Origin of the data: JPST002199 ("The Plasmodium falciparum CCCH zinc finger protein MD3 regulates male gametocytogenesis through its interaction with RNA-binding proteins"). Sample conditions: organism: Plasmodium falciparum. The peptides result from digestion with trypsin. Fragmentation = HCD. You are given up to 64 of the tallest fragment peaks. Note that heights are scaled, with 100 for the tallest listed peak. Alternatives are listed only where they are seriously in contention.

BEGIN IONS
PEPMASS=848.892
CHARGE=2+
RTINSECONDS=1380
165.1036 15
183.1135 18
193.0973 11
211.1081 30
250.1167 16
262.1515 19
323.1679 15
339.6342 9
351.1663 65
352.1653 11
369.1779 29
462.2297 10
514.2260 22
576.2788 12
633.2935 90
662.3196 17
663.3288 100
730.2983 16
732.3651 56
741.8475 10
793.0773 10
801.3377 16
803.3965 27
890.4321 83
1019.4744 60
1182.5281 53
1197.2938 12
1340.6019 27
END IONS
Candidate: HVN[Deamidated]YNMYELDRNK (confidence 25%); HVNYNMYELDRN[Deamidated]K (confidence 15%)
Measured neutral mass: 1695.769 Da
Peak labels, taking the likeliest candidate:
mz,ion
1182.5281,y9
352.1653,b3